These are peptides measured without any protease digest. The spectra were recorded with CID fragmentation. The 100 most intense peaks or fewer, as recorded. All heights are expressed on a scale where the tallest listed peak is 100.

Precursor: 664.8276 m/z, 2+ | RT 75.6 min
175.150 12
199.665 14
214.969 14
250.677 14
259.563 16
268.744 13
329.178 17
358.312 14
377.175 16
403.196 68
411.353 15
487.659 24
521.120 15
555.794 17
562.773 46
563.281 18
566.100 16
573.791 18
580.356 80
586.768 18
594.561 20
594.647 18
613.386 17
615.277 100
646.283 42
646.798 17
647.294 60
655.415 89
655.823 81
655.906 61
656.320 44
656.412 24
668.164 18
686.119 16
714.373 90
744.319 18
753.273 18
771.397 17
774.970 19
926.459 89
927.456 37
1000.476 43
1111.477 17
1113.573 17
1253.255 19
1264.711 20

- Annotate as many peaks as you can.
  403.20 y3 +PTW, 615.28 y5 +PD, 744.32 y6 +E, 1000.48 y8 +KQ, 1113.57 y9 +I, 329.18 b3 +SQI, 714.37 b6 +KQE, 926.46 b8 +PD, 562.77 b10^2 +PT, 655.82 precursor-H2O^2, 563.28 b10^2 isotope, 656.32 precursor-H2O^2 isotope, 927.46 b8 isotope

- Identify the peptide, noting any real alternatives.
  SQIKQEPDPTW
Certainty: secure
Competing matches: none found